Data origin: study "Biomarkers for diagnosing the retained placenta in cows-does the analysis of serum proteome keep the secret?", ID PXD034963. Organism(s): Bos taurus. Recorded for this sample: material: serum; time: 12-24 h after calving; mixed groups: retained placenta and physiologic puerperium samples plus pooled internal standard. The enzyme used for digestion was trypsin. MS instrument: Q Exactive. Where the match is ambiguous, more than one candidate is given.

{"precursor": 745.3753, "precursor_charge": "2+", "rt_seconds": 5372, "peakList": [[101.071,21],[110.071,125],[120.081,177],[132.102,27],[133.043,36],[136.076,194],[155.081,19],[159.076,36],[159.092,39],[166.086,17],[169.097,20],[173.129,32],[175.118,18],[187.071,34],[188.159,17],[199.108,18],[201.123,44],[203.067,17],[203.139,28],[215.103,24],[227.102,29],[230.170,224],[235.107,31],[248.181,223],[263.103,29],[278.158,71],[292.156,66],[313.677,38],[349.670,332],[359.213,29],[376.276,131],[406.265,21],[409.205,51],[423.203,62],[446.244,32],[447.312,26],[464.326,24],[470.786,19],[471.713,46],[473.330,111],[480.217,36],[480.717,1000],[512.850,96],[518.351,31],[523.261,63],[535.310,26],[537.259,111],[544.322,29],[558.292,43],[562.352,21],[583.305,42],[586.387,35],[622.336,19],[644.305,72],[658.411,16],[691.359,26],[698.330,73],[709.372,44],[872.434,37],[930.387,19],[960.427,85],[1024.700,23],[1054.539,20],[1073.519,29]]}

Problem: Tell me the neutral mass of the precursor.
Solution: With 1.00728 as the proton mass, (m/z − 1.00728) × 2 = 1488.736 Da.

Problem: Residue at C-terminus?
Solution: Leucine or isoleucine [L/I].

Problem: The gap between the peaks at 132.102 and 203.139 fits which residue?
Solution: The step is 71.037; alanine (A) has residue mass 71.037 and matches it.

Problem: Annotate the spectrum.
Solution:
  132.102 y1
  203.139 y2
  359.213 b1
  446.244 b2
  583.305 b3
  698.330 b4
  423.203 b5(2+)
  960.427 b6
  480.717 b6(2+)
  1073.519 b7
  537.259 b7(2+)
  644.305 b9(2+)
  471.713 b6-H2O(2+)
  159.076 int(DA-CO)
  187.071 int(DA)
  215.103 int(VD)
  235.107 int(DF-CO)
  263.103 int(DF)
  110.071 imm(H)
  120.081 imm(F)
  230.170 intact tag

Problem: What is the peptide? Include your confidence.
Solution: [TMT6plex]-ESHDFDLVDAL
Posterior probability: 0.99
Not ruled out: none in contention

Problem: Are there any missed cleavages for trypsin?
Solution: Missed cleavages: none.

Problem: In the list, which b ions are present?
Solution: b1, b2, b3, b4, b5, b6, b7 and b9.

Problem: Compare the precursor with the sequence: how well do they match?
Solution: The m/z should be 745.3722 in theory, so the error is +4.1 ppm.